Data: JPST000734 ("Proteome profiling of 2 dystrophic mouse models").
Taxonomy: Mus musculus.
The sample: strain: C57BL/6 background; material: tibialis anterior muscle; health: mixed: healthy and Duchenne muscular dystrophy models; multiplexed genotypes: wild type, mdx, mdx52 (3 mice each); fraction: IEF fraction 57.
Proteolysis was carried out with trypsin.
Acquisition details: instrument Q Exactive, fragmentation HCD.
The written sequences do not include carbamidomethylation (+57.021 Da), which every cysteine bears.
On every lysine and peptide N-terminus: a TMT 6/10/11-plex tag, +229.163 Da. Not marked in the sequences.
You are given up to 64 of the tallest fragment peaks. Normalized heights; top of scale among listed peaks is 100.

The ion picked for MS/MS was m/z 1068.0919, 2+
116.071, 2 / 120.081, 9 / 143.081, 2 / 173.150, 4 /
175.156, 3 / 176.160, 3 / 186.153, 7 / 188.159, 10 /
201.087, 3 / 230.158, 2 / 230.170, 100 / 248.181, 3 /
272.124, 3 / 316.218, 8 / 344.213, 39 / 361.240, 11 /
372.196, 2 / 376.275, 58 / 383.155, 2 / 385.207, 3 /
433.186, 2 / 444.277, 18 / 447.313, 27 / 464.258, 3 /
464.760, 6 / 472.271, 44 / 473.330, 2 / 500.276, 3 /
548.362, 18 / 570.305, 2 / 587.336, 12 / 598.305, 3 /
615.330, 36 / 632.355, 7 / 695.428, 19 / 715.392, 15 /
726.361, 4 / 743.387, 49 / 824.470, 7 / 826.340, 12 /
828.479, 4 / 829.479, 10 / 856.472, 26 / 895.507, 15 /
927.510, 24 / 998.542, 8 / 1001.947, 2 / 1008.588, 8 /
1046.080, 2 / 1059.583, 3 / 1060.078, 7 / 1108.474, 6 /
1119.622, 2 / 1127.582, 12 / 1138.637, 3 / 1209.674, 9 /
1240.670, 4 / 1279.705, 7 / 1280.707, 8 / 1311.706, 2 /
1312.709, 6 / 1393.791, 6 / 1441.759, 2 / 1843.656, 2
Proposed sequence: NQE(+14.02)QLAAELAEFTAK
How sure: strong
Calculated mass: 2134.1676 Da
Precursor mass error: +0.8 ppm
Bond coverage: 14 of 14
Observed mass: 2134.169 Da
Order not shown by the fragments: none
Fragment matches: 120.081 -> immonium F, 143.081 -> int AA, 201.087 -> int AE, 230.170 -> whole tag, 272.124 -> int QE(+14.02), 316.218 -> a1, 344.213 -> b1, 376.275 -> y1, 385.207 -> int E(+14.02)QL, 444.277 -> a2, 447.313 -> y2, 472.271 -> b2, 548.362 -> y3, 587.336 -> a3, 598.305 -> b3-NH3, 615.330 -> b3, 695.428 -> y4, 715.392 -> a4, 726.361 -> b4-NH3, 743.387 -> b4, 824.470 -> y5, 828.479 -> a5, 856.472 -> b5, 895.507 -> y6, 927.510 -> b6, 998.542 -> b7, 1008.588 -> y7, 1059.583 -> precursor-NH3²⁺, 1119.622 -> y8-H2O, 1127.582 -> b8, 1240.670 -> b9, 1279.705 -> y10, 1280.707 -> y10 M+1, 1311.706 -> b10